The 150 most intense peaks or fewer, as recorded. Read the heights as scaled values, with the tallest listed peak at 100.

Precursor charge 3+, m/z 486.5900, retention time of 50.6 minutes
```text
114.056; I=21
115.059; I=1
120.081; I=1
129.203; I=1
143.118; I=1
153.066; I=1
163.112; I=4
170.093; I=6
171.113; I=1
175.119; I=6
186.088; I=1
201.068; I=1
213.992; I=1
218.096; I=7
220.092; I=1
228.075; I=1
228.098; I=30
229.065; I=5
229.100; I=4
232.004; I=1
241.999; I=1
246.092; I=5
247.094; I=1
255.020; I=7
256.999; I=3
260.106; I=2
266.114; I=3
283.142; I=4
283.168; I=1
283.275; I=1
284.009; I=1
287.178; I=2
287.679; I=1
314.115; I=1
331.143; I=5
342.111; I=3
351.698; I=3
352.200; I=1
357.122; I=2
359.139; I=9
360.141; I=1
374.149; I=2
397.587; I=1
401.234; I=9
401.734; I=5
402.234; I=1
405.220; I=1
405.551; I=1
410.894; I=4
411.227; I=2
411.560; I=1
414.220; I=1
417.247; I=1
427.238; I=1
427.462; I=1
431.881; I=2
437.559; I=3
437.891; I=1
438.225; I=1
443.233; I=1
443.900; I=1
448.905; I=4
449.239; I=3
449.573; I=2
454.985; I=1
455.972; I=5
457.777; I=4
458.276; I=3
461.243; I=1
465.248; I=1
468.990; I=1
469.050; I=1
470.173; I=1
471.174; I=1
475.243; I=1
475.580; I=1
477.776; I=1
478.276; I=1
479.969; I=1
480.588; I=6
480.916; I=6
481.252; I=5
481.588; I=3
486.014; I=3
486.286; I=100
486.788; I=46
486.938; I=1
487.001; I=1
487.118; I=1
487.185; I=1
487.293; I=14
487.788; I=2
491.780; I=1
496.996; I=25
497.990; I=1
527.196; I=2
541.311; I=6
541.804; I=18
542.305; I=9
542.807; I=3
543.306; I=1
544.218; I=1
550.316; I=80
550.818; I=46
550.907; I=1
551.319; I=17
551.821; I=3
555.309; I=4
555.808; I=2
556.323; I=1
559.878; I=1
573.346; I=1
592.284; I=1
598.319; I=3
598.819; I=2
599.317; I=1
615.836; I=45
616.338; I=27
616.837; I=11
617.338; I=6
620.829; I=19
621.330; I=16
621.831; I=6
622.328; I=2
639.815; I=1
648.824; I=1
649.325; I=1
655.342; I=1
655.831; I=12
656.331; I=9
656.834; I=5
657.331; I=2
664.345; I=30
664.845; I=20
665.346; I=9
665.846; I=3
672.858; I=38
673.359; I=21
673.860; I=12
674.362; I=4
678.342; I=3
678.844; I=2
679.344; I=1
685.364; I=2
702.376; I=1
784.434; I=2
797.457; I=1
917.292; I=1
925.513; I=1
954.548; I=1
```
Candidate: [Acetyl]-ANMQGLVERLER
Conf.: confident, 99%
Mods: acetylation on the N-terminus
Formula: C60H104N20O20S
Calculated mass: 1456.7456 Da
Error: +1.7 ppm
Bond coverage: 9 of 11
From protein: Adenylyl cyclase-associated protein 2 (CAP2, P40123)
Location: 2-13
Organism: Homo sapiens
Precursor neutral mass: 1456.748 Da
Order not fixed by the main ion series: Q4-G5, L10-E11
Identified fragments:
  114.06 b1
  115.06 b1 iso1
  143.12 int. GL-CO
  171.11 int. GL
  175.12 y1
  186.09 int. QG
  218.10 int. NM-CO
  228.10 b2
  229.10 b2 iso1
  246.09 int. NM
  247.09 int. NM iso1
  260.11 int. MQ
  287.18 y4^2+
  287.68 y4^2+ iso1
  331.14 a3
  342.11 b3-NH3
  351.70 y5^2+
  352.20 y5^2+ iso1
  359.14 b3
  360.14 b3 iso1
  374.15 int. NMQ
  401.23 y6^2+
  401.73 y6^2+ iso1
  402.23 y6^2+ iso2
  410.89 y10^3+
  411.23 y10^3+ iso1
  411.56 y10^3+ iso2
  417.25 y3
  448.91 y11^3+
  449.24 y11^3+ iso1
  449.57 y11^3+ iso2
  457.78 y7^2+
  458.28 y7^2+ iso1
  470.17 b4-NH3
  477.78 y8-NH3^2+
  478.28 y8-NH3^2+ iso1
  480.59 prec-H2O^3+
  480.92 prec-NH3^3+
  481.25 prec-NH3^3+ iso1
  481.59 prec-NH3^3+ iso2
  527.20 b5-NH3
  541.31 y9-H2O^2+
  541.80 y9-NH3^2+
  542.31 y9-NH3^2+ iso1
  542.81 y9-NH3^2+ iso2
  543.31 y9-NH3^2+ iso3
  544.22 b5
  550.32 y9^2+
  550.82 y9^2+ iso1
  551.32 y9^2+ iso2
  551.82 y9^2+ iso3
  556.32 y4-NH3
  573.35 y4
  615.84 y10^2+
  616.34 y10^2+ iso1
  616.84 y10^2+ iso2
  617.34 y10^2+ iso3
  664.35 y11-NH3^2+
  664.85 y11-NH3^2+ iso1
  665.35 y11-NH3^2+ iso2
  665.85 y11-NH3^2+ iso3
  672.86 y11^2+
  673.36 y11^2+ iso1
  673.86 y11^2+ iso2
  674.36 y11^2+ iso3
  685.36 y5-NH3
  784.43 y6-NH3

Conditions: The sample comes from Homo sapiens. Protease: trypsin. Fragmented using HCD.